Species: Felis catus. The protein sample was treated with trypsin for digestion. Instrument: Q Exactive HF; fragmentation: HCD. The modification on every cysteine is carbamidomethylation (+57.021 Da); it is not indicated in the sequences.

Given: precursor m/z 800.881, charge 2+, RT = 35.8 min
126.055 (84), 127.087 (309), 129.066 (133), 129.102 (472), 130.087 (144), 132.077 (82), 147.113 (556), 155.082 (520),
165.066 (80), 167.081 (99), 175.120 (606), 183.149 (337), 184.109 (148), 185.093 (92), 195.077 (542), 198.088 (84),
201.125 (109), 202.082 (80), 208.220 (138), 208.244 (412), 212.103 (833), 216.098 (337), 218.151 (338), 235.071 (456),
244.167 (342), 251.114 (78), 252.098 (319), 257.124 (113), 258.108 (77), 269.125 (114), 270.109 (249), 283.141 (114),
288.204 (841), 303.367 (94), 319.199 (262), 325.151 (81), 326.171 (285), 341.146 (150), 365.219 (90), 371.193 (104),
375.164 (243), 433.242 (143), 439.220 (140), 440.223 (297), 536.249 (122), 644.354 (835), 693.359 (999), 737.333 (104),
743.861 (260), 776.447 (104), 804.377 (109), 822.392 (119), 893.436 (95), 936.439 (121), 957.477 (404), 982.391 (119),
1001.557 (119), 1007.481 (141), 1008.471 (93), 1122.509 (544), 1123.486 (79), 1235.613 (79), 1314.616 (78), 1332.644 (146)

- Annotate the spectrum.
  y1-H2O at 129.102, y1-NH3 at 130.087, y1 at 147.113, a2 at 184.109, b2-NH3 at 195.077, y2-NH3 at 201.125, b2 at 212.103, y2 at 218.151, b3-H2O at 251.114, b3-NH3 at 252.098, b3 at 269.125, y3 at 319.199, internal PLD at 326.171, internal NEP at 341.146, internal PGPL at 365.219, y4 at 433.242, y6 at 693.359, y14 2+ at 743.861, y7 at 822.392, y8 at 936.439, y9 at 1007.481, y10 at 1122.509, y12 at 1332.644

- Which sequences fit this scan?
  NPGPLDANEPYNTAK
Reliability: 0.99
Competing matches: n/a

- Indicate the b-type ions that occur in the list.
  b2 and b3.

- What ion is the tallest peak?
  The annotation at m/z 693.359 is y6, which stands for the last 6 residues (PYNTAK), charge 1+.

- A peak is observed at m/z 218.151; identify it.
  m/z 218.151 is labelled y2, which refers to the last 2 residues (AK), charge 1+.

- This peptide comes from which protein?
  Lipoyl synthase, mitochondrial (LIAS, A0ABI7YHY5), residues 151 to 165.